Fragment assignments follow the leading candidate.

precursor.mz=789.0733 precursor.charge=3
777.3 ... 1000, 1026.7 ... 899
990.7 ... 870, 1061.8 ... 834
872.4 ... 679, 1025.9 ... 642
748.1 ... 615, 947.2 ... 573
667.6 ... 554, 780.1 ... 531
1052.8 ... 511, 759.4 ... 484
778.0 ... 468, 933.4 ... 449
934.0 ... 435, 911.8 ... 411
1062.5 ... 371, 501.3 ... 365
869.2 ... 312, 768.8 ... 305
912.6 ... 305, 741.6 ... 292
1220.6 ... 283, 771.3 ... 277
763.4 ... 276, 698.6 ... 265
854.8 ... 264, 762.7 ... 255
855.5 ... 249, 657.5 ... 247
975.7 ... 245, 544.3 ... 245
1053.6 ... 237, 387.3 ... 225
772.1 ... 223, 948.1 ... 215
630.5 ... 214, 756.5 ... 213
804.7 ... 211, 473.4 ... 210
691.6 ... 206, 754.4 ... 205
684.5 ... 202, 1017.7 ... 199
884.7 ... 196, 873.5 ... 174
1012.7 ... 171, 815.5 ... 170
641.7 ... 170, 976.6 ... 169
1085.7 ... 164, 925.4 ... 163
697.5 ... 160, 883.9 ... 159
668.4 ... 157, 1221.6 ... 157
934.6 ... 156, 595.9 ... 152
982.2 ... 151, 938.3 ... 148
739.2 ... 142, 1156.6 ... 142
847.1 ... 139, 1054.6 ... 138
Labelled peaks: 473.4: y5 | 544.3: y6 +A | 657.5: y7 +L | 756.5: y8 +V | 884.7: y9 +Q | 1012.7: y10 +Q | 595.9: b10 2+ | 741.6: b12 2+ +YQ | 854.8: b14 2+ +QV | 911.8: b15 2+ +L | 947.2: b16 2+ +A | 975.7: b17 2+ +G | 1025.9: b18 2+ +T | 1061.8: b19 2+ +A
Proposed peptide: QQKYEEAEALYQQVLAGTAPK, near certain
Chemical formula: C105H165N27O35; Theoretical neutral mass: 2364.1961 Da; Mass error: +0.8 ppm; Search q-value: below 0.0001; Source protein: Elongation factor 1-beta (CGI_10001659, K1Q1K8); Protein positions: 14-34; Species: Magallana gigas; Precursor neutral mass: 2364.198 Da; Residues whose order the peaks leave open: Q1-L10, P20-K21

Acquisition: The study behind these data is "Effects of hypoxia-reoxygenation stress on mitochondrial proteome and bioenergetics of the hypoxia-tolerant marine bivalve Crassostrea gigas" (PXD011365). The sample under study is from Magallana gigas. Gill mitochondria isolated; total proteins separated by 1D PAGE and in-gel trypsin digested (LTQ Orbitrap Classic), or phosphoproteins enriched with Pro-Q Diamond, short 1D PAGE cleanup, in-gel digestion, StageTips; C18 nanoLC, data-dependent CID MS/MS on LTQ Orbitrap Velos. Sample conditions: material: gill mitochondria; extract: phosphoprotein-enriched mitochondrial proteins. Protease: trypsin. Fragments were measured at unit resolution, so match them within 0.5 m/z.